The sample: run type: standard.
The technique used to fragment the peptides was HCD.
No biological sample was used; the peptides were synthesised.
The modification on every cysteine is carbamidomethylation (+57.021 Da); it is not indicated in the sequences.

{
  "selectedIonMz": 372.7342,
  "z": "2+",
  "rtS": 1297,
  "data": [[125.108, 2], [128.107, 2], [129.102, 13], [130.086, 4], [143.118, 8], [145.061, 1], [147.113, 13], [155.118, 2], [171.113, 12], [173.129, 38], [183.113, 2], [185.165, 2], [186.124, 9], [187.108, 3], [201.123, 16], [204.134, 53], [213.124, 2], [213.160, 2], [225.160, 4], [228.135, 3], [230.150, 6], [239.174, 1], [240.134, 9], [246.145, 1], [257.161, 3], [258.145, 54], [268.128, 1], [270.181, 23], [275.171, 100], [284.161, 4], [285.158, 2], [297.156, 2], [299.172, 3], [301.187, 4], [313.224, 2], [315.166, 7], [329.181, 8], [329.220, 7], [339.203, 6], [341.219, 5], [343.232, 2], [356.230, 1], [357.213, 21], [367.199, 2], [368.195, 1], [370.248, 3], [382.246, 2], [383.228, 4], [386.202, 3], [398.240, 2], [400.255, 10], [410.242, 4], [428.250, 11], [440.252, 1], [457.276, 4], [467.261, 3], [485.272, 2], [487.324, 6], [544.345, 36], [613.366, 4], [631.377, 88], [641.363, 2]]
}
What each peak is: 147.113 = y1, 204.134 = y2, 275.171 = y3, 487.324 = y5, 544.345 = y6, 631.377 = y7, 201.123 = b2, 258.145 = b3, 129.102 = y1-H2O, 130.086 = y1-NH3, 186.124 = y2-H2O, 187.108 = y2-NH3, 257.161 = y3-H2O, 356.230 = y4-H2O, 357.213 = y4-NH3, 613.366 = y7-H2O, 183.113 = b2-H2O, 240.134 = b3-H2O, 173.129 = a2, 230.150 = a3, 143.118 = internal GI-CO, 145.061 = internal SG, 171.113 = internal GI, 185.165 = internal IV-CO, 213.160 = internal IV, 228.135 = internal VAG, 270.181 = internal GIV, 341.219 = internal GIVA
Match: ISGIVAGK - 0.99
Formula: C33H61N9O10; Mass error: -0.4 ppm; Explained intensity: 82%; Precursor neutral mass: 743.454 Da; Order taken from the database: I4-V5